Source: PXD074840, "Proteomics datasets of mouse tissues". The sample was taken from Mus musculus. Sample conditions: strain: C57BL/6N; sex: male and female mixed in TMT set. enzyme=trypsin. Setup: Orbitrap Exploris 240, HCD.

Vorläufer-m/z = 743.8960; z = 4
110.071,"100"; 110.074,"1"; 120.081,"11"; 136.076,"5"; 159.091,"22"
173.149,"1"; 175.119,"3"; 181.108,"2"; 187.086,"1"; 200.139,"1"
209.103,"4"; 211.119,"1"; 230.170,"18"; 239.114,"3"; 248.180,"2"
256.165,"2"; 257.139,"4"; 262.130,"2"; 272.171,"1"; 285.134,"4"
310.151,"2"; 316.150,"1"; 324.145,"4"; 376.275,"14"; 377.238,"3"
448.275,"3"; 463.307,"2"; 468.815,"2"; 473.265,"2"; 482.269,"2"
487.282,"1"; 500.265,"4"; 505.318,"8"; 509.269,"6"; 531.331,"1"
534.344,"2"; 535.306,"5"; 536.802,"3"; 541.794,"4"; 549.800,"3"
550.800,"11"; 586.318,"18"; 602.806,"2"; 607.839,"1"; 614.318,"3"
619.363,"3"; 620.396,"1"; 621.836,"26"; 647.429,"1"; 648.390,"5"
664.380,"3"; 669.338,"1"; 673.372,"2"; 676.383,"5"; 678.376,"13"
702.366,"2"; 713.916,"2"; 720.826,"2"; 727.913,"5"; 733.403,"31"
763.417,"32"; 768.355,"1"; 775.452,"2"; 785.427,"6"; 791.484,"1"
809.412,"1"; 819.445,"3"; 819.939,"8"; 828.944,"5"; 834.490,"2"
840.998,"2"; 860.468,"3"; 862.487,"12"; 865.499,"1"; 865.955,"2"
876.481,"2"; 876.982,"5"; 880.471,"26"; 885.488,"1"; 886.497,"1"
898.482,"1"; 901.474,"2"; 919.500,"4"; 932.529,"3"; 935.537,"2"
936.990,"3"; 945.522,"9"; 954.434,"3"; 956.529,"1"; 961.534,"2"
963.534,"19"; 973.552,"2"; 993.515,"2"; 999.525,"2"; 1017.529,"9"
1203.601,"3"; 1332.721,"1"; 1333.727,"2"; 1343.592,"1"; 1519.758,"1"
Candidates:
* [+229.1629]-FASLDVTHAALVN[+0.9840]SLWHFGGNEK[+229.1629] | 99%
Molecular formula: C131[13C]8H208N32[15N]2O38; Error: -1.6 ppm; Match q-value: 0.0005; Organism: Mus musculus; Neutral mass: 2971.555 Da
Assignments: 376.275 -> y(1); 505.318 -> y(2); 619.363 -> y(3); 676.383 -> y(4); 733.403 -> y(5); 880.471 -> y(6); 1017.529 -> y(7); 509.269 -> y(7)²⁺; 1203.601 -> y(8); 702.366 -> y(10)²⁺; 809.412 -> y(12)²⁺; 865.955 -> y(13)²⁺; 901.474 -> y(14)²⁺; 936.990 -> y(15)²⁺; 377.238 -> b(1); 448.275 -> b(2); 535.306 -> b(3); 648.390 -> b(4); 763.417 -> b(5); 862.487 -> b(6); 963.534 -> b(7); 550.800 -> b(8)²⁺; 586.318 -> b(9)²⁺; 621.836 -> b(10)²⁺; 678.376 -> b(11)²⁺; 727.913 -> b(12)²⁺; 785.427 -> b(13)²⁺; 828.944 -> b(14)²⁺; 885.488 -> b(15)²⁺; 999.525 -> y(7)-H2O; 500.265 -> y(7)-H2O²⁺; 945.522 -> b(7)-H2O; 541.794 -> b(8)-H2O²⁺; 819.939 -> b(14)-H2O²⁺; 876.481 -> b(15)-H2O²⁺; 620.396 -> a(4); 834.490 -> a(6); 935.537 -> a(7); 181.108 -> internal HA-CO; 209.103 -> internal HA; 211.119 -> internal TH-CO; 239.114 -> internal TH; 256.165 -> internal AAL; 257.139 -> internal HF-CO; 285.134 -> internal HF; 310.151 -> internal THA; 316.150 -> internal SLD; 324.145 -> internal WH; 110.071 -> immonium H; 120.081 -> immonium F; 159.091 -> immonium W; 230.170 -> intact tag; 876.982 -> b(15)-H2O²⁺ isotope